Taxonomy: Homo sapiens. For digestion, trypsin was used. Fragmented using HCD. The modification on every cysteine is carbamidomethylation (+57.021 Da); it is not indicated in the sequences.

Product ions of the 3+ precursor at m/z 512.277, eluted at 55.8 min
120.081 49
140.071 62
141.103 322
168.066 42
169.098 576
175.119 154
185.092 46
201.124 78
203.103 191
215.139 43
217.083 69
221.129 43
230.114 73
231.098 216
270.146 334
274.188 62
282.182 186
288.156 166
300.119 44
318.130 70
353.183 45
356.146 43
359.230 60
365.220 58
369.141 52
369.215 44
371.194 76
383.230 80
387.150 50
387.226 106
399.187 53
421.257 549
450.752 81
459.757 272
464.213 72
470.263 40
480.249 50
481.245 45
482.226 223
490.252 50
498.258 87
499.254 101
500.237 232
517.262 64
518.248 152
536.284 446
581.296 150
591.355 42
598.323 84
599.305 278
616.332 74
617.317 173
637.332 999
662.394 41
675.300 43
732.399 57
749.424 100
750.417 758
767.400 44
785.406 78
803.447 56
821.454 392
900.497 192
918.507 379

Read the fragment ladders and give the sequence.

The 3+ precursor at m/z 512.277 corresponds to a neutral mass of 1533.809 Da.

The y series is read from the C-terminus and starts from water plus a proton (19.018):
y1 175.119: +156.101 = R
y2 274.188: +99.069 = V
y3 421.257: +147.069 = F
y4 536.284: +115.027 = D
y5 637.332: +101.048 = T
y6 750.417: +113.085 = L/I
y7 821.454: +71.037 = A
y8 918.507: +97.053 = P
From: last y ion; to: whole peptide (MH+); difference: 616.31 = unidentified residues

b series (read from the N-terminus; start 1.007, a proton):
b2 231.098: +230.091 = a gap consistent with E + T, or M + V
b3 318.130: +87.032 = S
b5 518.248: +200.118 = a gap consistent with L/I + S, or T + V
b6 617.317: +99.069 = V
b8 785.406: +168.089 = a gap consistent with A + P

That gives [230.091]S[200.118]VPALTDFVR; these steps do not settle the rest. L is written for L/I.

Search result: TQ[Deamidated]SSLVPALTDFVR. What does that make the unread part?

230.091: TQ[Deamidated], 230.090 by calculation
200.118: SL, 200.116 by calculation
The peptide's calculated mass is 1533.804 Da.

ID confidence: secure
Annotated peaks: 175.119 [y1]; 274.188 [y2]; 421.257 [y3]; 536.284 [y4]; 637.332 [y5]; 750.417 [y6]; 821.454 [y7]; 918.507 [y8]; 459.757 [y8^2]; 231.098 [b2]; 318.130 [b3]; 518.248 [b5]; 617.317 [b6]; 785.406 [b8]; 732.399 [y6-H2O]; 803.447 [y7-H2O]; 900.497 [y8-H2O]; 450.752 [y8-H2O^2]; 300.119 [b3-H2O]; 387.150 [b4-H2O]; 500.237 [b5-H2O]; 599.305 [b6-H2O]; 767.400 [b8-H2O]; 203.103 [a2]; 490.252 [a5]; 141.103 [internal PA-CO]; 169.098 [internal PA]; 201.124 [internal SL]; 215.139 [internal LT]; 217.083 [internal Q[Deamidated]S]; 270.146 [internal SSL-H2O]; 282.182 [internal PAL]; 288.156 [internal SSL]; 383.230 [internal PALT]; 387.226 [internal SSLV]; 498.258 [internal PALTD]; 120.081 [F immonium]